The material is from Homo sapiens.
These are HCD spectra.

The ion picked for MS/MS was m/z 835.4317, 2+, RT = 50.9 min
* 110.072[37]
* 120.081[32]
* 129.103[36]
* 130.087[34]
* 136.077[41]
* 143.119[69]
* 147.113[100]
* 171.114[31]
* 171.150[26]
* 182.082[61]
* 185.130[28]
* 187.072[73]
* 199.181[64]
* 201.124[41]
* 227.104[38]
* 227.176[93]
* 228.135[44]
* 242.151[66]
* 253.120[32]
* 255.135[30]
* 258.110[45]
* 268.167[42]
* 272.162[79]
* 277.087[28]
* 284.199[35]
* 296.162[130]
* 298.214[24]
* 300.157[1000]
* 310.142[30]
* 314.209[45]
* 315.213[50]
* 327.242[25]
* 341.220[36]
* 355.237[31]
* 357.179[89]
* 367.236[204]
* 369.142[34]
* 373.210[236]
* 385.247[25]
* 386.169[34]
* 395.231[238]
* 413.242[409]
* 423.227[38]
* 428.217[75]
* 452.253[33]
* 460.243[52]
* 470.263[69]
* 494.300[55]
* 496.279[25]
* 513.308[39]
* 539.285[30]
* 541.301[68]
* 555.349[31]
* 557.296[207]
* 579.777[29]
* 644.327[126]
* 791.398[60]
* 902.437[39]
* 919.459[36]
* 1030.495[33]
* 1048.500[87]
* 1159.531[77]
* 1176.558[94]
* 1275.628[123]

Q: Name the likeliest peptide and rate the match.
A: (pyro)-QIAVVQEQFSPSPEK
Probability: 0.99

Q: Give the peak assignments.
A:
120.081 → imm. F
129.103 → y1-H2O
130.087 → y1-NH3
147.113 → y1
268.167 → a3
284.199 → int(IAV)
296.162 → b3
357.179 → int(VQE)
367.236 → a4
373.210 → y3
386.169 → int(QEQ)
395.231 → b4
460.243 → y4
494.300 → b5
539.285 → y5-H2O
557.296 → y5
579.777 → y10-H2O 2+
644.327 → y6
791.398 → y7
902.437 → y8-NH3
919.459 → y8
1030.495 → y9-H2O
1048.500 → y9
1159.531 → y10-NH3
1176.558 → y10
1275.628 → y11